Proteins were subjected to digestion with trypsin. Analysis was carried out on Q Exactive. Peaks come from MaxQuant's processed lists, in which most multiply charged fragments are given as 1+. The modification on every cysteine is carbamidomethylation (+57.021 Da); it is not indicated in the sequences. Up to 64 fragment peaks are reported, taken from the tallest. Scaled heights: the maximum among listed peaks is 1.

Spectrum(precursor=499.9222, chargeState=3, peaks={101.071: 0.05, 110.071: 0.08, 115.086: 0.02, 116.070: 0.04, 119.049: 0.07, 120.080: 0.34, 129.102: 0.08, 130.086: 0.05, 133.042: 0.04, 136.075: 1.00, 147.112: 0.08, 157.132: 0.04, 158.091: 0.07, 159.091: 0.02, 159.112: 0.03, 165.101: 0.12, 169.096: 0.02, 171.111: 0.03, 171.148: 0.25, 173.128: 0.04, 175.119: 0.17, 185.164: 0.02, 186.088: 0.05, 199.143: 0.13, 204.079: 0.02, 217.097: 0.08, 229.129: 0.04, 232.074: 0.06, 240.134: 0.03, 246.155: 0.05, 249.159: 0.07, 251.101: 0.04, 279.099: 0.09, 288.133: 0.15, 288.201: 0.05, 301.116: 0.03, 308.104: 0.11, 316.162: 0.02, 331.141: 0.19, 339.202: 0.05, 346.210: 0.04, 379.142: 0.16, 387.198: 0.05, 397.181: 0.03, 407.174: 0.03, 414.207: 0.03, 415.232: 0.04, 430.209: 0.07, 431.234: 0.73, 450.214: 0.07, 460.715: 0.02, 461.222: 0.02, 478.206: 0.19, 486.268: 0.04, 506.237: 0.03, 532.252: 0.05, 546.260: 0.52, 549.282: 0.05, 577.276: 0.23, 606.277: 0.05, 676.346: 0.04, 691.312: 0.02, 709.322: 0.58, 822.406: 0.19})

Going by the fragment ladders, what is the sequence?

The precursor ion at m/z 499.9222 carries charge 3+, so its neutral mass is 1496.745 Da.

y ions, from the C-terminus, starting at water plus a proton (19.018):
y1 175.119: +156.101 = R
y2 246.155: +71.036 = A
y4 431.234: +185.079 = tentatively A + N, or G + Q, order unknown
y5 546.260: +115.026 = D
y6 709.322: +163.062 = Y
y7 822.406: +113.084 = L/I
Delta (MH+ - last y): 675.35 = an unassigned stretch

Take a proton (1.007) as the start and read the b series from the N-terminus:
b2 199.143: +198.136 = a gap consistent with V + V
b3 346.210: +147.067 = F
b4 506.237: +160.027 = C(+57.02)
b5 577.276: +71.039 = A
b6 676.346: +99.070 = V

What the steps support is <198.136>FCAVLYD<185.079>AR; they leave the rest open. Read L as L or I.

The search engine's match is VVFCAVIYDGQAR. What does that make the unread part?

- VV: calculated 198.137, observed 198.136
- GQ: calculated 185.080, observed 185.079
Calculated mass 1496.745 Da; observed 1496.745 Da.

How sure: confident, 99%
Matched peaks: {"imm. Y": 136.075, "y4": 431.234, "y6": 709.322, "y5": 546.260, "imm. F": 120.080, "a2": 171.148, "b5": 577.276, "y7": 822.406, "int(VFCA)": 478.206, "int(CAV)": 331.141, "y1": 175.119, "int(FCA)": 379.142, "b2": 199.143, "int(FC)": 308.104, "y1-NH3": 158.091, "int(CA)": 232.074, "int(GQ)": 186.088, "y2": 246.155, "imm. Q": 101.071, "a5": 549.282, "b3": 346.210, "b6": 676.346, "y2-NH3": 229.129, "imm. C(cam)": 133.042, "b4": 506.237, "y4-NH3": 414.207, "int(VFC)": 407.174, "int(AV)": 171.111, "int(CA-CO)": 204.079, "y6-H2O": 691.312}